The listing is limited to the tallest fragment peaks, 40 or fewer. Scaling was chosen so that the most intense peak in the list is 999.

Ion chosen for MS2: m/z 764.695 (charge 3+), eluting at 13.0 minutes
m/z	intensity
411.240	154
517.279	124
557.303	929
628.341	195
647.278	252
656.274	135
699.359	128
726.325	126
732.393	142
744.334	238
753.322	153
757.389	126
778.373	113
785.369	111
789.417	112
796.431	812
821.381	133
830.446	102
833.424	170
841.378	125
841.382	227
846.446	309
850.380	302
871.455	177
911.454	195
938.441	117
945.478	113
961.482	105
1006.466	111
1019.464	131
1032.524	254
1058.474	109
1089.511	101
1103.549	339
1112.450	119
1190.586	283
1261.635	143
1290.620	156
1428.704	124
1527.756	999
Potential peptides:
#1 GSAVAM[Oxidation]GGPPPPQAM[Oxidation]DPAAPANKQ [90%]
Formula: C96H154N28O33S2; Calculated mass: 2291.0675 Da; Share of listed intensity explained: 38%; Bonds covered: 8 of 23; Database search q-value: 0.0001
Peak assignments: {"557.303": "y5+", "628.341": "y6+ +A", "796.431": "y8+ +PA", "911.454": "y9+ +D", "647.278": "b8+", "744.334": "b9+ +P", "841.382": "b10+ +P", "938.441": "b11+ +P", "726.325": "b9-H2O+", "517.279": "PPPPQ internal", "656.274": "PPQAM[Oxidation]D internal"}

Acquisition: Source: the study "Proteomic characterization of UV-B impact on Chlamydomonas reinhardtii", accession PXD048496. The sample comes from Chlamydomonas reinhardtii. Experimental condition: material: cells, membrane-enriched pellet; treatment: control (UV-B blocked); time: 16 h; medium: High Salt Medium. Peptides were generated by digestion with trypsin. Mass spectrometer used: Q Exactive HF.